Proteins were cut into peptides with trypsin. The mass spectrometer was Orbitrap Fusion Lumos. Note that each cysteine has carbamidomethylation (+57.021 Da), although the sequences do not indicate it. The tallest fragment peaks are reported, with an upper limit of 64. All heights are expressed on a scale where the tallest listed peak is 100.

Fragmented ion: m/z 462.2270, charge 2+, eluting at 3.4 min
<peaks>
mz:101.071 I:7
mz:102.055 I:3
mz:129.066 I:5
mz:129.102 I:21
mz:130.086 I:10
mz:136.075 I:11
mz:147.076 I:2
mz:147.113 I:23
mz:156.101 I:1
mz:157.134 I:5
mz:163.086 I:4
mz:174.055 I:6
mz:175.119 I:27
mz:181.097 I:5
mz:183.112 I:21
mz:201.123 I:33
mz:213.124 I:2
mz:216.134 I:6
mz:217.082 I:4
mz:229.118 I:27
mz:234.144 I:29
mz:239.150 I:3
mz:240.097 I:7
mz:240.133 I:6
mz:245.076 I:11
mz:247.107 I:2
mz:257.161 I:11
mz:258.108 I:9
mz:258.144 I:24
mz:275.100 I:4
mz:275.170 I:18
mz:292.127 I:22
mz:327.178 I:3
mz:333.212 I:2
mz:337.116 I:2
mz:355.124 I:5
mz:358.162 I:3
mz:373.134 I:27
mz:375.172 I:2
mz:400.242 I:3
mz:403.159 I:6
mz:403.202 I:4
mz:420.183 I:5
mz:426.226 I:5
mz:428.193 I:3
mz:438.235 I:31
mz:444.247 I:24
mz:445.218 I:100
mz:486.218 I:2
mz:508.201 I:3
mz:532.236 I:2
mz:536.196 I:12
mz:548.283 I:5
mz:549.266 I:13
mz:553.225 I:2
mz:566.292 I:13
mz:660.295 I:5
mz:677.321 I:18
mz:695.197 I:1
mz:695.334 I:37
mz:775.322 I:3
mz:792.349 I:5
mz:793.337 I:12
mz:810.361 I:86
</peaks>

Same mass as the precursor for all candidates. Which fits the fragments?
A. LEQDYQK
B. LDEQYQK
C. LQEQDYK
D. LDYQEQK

B; LDEQYQK. The b and y ion matches total 5 for A, 9 for B, 2 for C and 5 for D.

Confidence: confident, 99%
Identified fragments: 101.071 [Q immonium], 102.055 [E immonium], 129.102 [y1-H2O+], 130.086 [y1-NH3+], 136.075 [Y immonium], 147.113 [y1+], 201.123 [a2+], 217.082 [internal DE-CO], 229.118 [b2+], 240.097 [internal EQ-H2O], 245.076 [internal DE], 257.161 [y2-H2O+], 258.108 [internal EQ], 258.144 [y2-NH3+], 275.170 [y2+], 292.127 [internal QY], 355.124 [internal DEQ-H2O], 358.162 [b3+], 373.134 [internal DEQ], 438.235 [y3+], 486.218 [b4+], 536.196 [internal DEQY], 548.283 [y4-H2O+], 549.266 [y4-NH3+], 566.292 [y4+], 677.321 [y5-H2O+], 695.334 [y5+], 792.349 [y6-H2O+], 793.337 [y6-NH3+], 810.361 [y6+]